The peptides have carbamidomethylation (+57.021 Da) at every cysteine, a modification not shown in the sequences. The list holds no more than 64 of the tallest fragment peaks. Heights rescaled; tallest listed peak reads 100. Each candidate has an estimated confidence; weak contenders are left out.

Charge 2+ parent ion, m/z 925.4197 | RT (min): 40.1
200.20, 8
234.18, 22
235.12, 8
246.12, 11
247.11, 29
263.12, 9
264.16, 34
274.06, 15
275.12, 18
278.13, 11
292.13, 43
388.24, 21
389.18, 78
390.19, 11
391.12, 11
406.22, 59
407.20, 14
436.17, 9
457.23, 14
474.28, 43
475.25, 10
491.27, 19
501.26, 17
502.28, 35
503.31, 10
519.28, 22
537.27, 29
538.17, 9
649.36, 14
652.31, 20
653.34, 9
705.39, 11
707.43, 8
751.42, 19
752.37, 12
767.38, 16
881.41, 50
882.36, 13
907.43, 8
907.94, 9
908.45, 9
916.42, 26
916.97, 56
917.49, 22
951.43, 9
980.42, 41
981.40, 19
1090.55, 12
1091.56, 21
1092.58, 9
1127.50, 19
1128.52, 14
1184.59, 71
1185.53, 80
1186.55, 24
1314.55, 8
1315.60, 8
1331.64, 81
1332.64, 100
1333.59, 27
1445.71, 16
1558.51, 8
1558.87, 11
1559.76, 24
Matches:
1) QYNIFGFVNDDTSDSK - 99%
Molecular formula: C81H116N20O30
Error: +4.4 ppm
Cleavages seen: 12 of 15
Order not fixed by the main ion series: Q1-Y2, S13-D14, S15-K16
Interpreted peaks:
y2	234.18
a2	264.16
b2-H2O	274.06
b2-NH3	275.12
b2	292.13
b3-H2O	388.24
b3-NH3	389.18
b3-NH3 13C	390.19
b3	406.22
b3 13C	407.20
y4	436.17
a4	491.27
b4-H2O	501.26
b4-NH3	502.28
b4-NH3 13C	503.31
b4	519.28
y5	537.27
y5 13C	538.17
b5-NH3	649.36
y6	652.31
y6 13C	653.34
b6-H2O	705.39
y7	767.38
y8	881.41
y8 13C	882.36
precursor-H2O++	916.42
b8-H2O	951.43
y9	980.42
y9 13C	981.40
y10	1127.50
y10 13C	1128.52
y11	1184.59
y12-NH3	1314.55
y12	1331.64
y14	1558.87

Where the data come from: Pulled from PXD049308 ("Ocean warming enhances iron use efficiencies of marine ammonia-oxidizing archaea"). The sample was obtained from Nitrosopumilus maritimus SCM1. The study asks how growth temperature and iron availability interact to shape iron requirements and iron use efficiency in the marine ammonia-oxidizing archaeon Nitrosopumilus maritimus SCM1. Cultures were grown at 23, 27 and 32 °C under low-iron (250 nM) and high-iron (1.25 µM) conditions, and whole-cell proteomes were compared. Conditions of this sample: strain: SCM1; material: whole cells; medium: trace metal clean medium with 1 mM ammonia. The protease used was trypsin. The peptides were measured on Orbitrap Fusion. The fragment scans are low resolution (about ±0.5 m/z).